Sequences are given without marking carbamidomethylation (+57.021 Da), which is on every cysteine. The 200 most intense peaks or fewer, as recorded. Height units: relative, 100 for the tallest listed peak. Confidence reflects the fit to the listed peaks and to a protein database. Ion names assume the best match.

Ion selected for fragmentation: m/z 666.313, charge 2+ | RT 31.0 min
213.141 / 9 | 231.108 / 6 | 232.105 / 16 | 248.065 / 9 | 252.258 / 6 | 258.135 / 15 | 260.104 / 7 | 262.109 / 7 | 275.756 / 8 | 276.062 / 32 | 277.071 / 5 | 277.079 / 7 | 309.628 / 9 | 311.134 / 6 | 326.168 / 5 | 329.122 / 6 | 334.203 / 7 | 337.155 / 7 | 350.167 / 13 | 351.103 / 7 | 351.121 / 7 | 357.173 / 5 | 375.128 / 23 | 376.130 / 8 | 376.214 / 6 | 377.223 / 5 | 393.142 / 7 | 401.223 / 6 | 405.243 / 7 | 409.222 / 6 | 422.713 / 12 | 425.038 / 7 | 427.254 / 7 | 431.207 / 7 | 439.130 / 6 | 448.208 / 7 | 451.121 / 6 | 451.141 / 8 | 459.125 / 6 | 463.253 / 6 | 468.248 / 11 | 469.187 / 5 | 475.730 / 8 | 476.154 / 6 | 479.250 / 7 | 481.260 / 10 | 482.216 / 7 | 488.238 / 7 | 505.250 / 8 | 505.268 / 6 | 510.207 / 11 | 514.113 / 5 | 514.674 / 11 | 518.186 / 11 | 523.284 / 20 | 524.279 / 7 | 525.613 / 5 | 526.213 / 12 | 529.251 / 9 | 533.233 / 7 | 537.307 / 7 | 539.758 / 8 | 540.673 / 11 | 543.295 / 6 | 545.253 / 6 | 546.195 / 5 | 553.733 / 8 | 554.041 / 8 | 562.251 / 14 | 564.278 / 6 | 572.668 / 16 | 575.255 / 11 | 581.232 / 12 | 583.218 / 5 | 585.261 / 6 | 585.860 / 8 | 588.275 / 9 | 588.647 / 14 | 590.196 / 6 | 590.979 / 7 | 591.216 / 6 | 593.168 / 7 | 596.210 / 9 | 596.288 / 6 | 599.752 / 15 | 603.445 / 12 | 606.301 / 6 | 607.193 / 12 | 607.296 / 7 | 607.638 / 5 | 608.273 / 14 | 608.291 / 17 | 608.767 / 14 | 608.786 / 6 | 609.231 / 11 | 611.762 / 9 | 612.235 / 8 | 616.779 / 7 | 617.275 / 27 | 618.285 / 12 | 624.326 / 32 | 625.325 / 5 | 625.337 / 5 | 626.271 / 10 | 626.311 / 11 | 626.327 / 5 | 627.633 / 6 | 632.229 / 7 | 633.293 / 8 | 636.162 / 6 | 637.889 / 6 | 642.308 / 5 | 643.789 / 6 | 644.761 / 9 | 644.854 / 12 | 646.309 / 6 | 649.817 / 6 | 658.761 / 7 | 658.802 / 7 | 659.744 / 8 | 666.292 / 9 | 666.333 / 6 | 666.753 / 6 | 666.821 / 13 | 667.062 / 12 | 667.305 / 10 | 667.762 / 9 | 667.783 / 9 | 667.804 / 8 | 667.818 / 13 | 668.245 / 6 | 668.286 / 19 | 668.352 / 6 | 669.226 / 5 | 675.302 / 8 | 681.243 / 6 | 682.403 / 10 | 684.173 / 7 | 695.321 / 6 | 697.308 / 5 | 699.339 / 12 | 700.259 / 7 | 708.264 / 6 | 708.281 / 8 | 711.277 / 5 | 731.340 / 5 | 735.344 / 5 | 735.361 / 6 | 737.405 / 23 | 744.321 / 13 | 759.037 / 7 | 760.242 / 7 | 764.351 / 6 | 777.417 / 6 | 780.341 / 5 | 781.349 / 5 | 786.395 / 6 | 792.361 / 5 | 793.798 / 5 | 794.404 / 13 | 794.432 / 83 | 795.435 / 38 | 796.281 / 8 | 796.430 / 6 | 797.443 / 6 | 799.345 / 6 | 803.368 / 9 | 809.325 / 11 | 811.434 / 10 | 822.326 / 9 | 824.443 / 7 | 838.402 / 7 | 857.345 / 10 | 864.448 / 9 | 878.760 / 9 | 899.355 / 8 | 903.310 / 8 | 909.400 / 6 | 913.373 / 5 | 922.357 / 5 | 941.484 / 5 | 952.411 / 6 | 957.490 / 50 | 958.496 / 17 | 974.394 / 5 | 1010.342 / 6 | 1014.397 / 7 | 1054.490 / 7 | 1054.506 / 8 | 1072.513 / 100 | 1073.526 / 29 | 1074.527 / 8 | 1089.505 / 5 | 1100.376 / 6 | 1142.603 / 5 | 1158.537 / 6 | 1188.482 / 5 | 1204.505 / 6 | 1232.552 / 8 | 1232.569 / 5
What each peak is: a2 = 232.105; b2 = 260.104; int. TFT = 350.167; b3 = 375.128; b3 isotope = 376.130; y3 = 376.214; int. LTFT = 463.253; y8 2+ = 479.250; y4-H2O = 505.268; y4 = 523.284; y5-NH3 = 607.296; y10-NH3 2+ = 608.273; y10 2+ = 616.779; y5 = 624.326; y5 isotope = 625.325; b6 = 708.281; y6 = 737.405; y7-NH3 = 777.417; y7 = 794.432; y7 isotope = 795.435; y8 = 957.490; y8 isotope = 958.496; y9-H2O = 1054.506; y9 = 1072.513; y9 isotope = 1073.526; y9 2nd isotope = 1074.527; y10 = 1232.552
Candidate: VCN[+0.9840]YGLTFTQK
Confidence: firm
Next best: -
Modifications: deamidation on N3 | Formula: C59H90N14O19S | Share of listed intensity explained: 29% | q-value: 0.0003 | Measured neutral mass: 1330.611 Da | Residues the ladder does not order: T9-K11

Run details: Sample details: organism: Macaca fascicularis; material: sperm. Protein digestion was performed with trypsin. Instrument of acquisition: timsTOF Pro.